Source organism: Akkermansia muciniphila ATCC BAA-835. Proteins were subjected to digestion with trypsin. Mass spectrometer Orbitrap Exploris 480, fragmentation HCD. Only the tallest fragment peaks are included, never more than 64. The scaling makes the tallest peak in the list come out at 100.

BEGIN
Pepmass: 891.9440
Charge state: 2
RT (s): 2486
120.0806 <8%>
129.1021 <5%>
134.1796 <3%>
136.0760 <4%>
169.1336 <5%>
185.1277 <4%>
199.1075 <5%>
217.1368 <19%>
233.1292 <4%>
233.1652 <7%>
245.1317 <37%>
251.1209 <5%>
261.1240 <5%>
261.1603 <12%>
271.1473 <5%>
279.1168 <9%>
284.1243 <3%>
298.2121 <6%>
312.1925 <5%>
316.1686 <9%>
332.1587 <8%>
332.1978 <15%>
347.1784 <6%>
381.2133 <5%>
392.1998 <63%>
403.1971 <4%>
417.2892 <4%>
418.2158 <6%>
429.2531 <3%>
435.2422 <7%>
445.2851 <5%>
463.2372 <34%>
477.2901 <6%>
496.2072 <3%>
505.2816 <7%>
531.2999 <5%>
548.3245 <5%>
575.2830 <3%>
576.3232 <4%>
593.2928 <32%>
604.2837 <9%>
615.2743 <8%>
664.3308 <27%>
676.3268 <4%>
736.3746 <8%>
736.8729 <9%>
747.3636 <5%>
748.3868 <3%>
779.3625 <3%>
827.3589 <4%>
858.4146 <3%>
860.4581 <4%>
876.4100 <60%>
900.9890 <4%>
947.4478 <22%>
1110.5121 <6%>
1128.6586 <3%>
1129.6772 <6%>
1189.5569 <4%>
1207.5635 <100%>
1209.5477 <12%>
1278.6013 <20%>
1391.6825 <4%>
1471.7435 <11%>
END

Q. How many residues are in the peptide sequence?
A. Peptide length = 16 residues.

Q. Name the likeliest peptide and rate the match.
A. IMFLAPYAPDAPDFSK
P(correct): 99%
Other candidates: none

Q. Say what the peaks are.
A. 1207.56 (y11), 392.20 (b3), 876.41 (y8), 245.13 (b2), 463.24 (internal-MFLA), 593.29 (y5), 664.33 (y6), 947.45 (y9), 1278.60 (y12), 217.14 (a2), 332.20 (internal-FLA), 261.16 (internal-FL), 279.12 (internal-MF), 604.28 (y11^2), 332.16 (internal-APY), 120.08 (imm F), 615.27 (internal-PYAPDA), 233.17 (internal-FL-CO), 505.28 (b4), 477.29 (a4), 1110.51 (y10), 548.32 (a5), 129.10 (y1-H2O), 261.12 (internal-PY), 381.21 (y3), 251.12 (internal-MF-CO), 185.13 (internal-LA), 576.32 (b5), 136.08 (imm Y), 233.13 (internal-PY-CO), 1391.68 (y13), 1189.56 (y11-H2O), 403.20 (internal-APYA), 575.28 (y5-H2O), 496.21 (internal-PDAPD), 284.12 (internal-APD), 779.36 (y7), 429.25 (internal-FLAP)
Probably co-isolated: TPLPSAENLLAGLDESR [z=2] - 199.11 (b2), 312.19 (b3), 676.33 (y6), 747.36 (y7), 1471.74 (y14)